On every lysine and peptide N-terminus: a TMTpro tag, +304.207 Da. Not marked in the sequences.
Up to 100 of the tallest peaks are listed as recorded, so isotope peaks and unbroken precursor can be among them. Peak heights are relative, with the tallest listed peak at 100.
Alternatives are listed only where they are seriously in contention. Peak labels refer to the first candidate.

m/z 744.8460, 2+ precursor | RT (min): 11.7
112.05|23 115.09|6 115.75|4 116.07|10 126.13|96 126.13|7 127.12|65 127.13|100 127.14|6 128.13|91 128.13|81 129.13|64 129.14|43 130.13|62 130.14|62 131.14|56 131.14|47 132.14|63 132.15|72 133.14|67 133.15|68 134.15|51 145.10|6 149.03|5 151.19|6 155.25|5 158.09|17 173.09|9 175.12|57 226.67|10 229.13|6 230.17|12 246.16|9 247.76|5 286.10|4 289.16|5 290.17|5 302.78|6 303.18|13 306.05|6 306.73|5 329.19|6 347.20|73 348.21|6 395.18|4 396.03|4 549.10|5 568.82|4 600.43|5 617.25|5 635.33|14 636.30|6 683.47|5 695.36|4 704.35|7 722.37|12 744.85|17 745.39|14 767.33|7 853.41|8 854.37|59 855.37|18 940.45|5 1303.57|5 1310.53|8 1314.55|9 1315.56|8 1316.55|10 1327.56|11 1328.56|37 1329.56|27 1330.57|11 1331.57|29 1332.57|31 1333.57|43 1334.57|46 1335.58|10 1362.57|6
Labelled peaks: reporter 126.13; reporter 126.13; reporter 127.12; reporter 127.13; reporter 127.14; reporter 128.13; reporter 128.13; reporter 129.13; reporter 129.14; reporter 130.13; reporter 130.14; reporter 131.14; reporter 131.14; reporter 132.14; reporter 132.15; reporter 133.14; reporter 133.15; reporter 134.15; int. TA-CO 145.10; y1-NH3 158.09; int. TA 173.09; y1 175.12; y2-NH3 229.13; y2 246.16; y3-H2O 329.19; y3 347.20; y3 M+1 348.21; b3 635.33; y6 636.30; b4-H2O 704.35; b4 722.37; precursor^2 744.85; y7 767.33; b5 853.41; y8 854.37; y8 M+1 855.37; b6 940.45
Peptide call: SQDSMSSDTAR 99%
Modifications: only the fixed ones
Elemental formula: C51[13C]7H98N16[15N]2O25S
Theoretical neutral mass: 1487.6847 Da
Precursor error: -4.9 ppm
Matched intensity: 75%
Backbone bonds with an ion: 7 of 10
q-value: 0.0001
Residues whose order the peaks leave open: S1-D3, S7-D8

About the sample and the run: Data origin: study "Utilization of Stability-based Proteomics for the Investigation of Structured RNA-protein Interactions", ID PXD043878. The sample originates from Homo sapiens. Conditions of this sample: strain: LNCaP; material: nuclear lysate. Enzymatic digestion was performed using trypsin. Setup: Orbitrap Exploris 480, HCD.